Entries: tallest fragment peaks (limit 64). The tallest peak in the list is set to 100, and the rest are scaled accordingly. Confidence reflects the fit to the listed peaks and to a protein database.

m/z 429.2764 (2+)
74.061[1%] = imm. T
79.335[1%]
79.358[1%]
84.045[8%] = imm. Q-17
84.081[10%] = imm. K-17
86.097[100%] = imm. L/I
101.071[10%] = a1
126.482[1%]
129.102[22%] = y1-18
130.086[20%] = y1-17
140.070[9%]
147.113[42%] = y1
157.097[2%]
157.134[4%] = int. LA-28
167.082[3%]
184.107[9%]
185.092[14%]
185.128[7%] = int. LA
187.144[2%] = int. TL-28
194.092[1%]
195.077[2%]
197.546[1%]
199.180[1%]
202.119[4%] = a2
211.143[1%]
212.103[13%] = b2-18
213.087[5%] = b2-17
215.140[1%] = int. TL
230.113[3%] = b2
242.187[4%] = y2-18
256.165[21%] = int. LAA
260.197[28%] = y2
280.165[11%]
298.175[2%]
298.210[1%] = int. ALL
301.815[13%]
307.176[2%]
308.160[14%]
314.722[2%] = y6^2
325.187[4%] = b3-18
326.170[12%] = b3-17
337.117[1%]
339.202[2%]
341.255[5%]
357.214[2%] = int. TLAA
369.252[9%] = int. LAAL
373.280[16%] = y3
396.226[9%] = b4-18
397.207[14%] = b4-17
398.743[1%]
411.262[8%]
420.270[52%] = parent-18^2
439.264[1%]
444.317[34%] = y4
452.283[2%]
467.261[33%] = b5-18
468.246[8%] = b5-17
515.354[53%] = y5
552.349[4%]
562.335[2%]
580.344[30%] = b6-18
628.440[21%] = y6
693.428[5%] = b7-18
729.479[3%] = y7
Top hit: QTLAALLK
Probability: 99%
Modifications: none
Calculated monoisotopic mass: 856.5382 Da
Backbone bonds with an ion: 7 of 7
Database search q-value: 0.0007
Measured neutral mass: 856.538 Da

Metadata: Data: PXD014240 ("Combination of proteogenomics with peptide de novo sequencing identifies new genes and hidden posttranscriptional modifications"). This sample is of Sordaria macrospora origin. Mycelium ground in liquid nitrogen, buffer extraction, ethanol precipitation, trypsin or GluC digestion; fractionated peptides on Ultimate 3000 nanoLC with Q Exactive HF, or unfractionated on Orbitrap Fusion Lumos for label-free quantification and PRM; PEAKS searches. The sample: strain: R19027 (wild type); genotype: wild type; genome: PRJNA391581; material: mycelium; time: 7 days; medium: BMM liquid medium; method: trypsin digestion, pH 8. The digestion used trypsin.